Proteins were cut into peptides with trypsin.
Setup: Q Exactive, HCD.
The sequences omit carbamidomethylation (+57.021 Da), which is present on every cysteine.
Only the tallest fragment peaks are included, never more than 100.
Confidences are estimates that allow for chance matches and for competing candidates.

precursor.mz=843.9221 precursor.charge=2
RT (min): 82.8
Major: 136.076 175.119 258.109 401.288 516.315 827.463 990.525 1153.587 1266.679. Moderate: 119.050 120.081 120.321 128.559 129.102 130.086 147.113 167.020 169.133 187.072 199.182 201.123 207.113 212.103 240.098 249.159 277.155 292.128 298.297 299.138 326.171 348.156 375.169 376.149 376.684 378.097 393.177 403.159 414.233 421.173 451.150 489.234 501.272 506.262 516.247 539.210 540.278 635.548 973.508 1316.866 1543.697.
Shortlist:
  EGAYLYYPVDDLLR [0.99]
Modifications: none
Molecular formula: C79H115N17O24
Precursor error: -0.3 ppm
Share of listed intensity explained: 75%
Cleavages seen: 9 of 13
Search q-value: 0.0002
Neutral mass: 1685.830 Da
Order not fixed by the main ion series: E1-G2, P8-D10
Ion assignments: y(7) 827.463, immonium Y 136.076, y(8) 990.525, y(9) 1153.587, y(3) 401.288, y(4) 516.315, b(3) 258.109, y(10) 1266.679, y(1) 175.119, b(2) 187.072, b(4)-H2O 403.159, b(4) 421.173, int YL 277.155, int GAY 292.128, a(4) 393.177, int YL-CO 249.159, b(3)-H2O 240.098, b(5)-H2O 516.247, y(7)²⁺ 414.233, y(8)-NH3 973.508